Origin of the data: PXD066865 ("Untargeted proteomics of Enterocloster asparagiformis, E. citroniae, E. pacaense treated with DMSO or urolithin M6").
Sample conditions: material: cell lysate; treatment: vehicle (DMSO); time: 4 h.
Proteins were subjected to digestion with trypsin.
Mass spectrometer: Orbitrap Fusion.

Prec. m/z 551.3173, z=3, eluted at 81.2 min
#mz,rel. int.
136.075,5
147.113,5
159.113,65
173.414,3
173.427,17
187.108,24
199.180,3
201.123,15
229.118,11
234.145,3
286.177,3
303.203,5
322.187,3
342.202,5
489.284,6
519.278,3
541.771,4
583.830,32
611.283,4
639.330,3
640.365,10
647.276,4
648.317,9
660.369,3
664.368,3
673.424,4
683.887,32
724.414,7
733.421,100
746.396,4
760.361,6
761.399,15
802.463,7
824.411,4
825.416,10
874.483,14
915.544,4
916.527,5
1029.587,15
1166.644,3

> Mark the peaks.
147.113: y(1) +K
303.203: y(3) +GV
673.424: y(6) +ELK
802.463: y(7) +E
915.544: y(8) +I
1029.587: y(9) +N
1166.644: y(10) +H
583.830: y(10)(2+)
640.365: y(11)(2+) +I
683.887: y(12)(2+) +S
733.421: y(13)(2+) +V
489.284: y(13)(3+)
187.108: b(2) +SV
286.177: b(3) +V
724.414: y(13)-18(2+)
159.113: a(2)
201.123: int SI

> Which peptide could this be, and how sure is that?
SVVSIHNIEELKGVK
Probability: 99%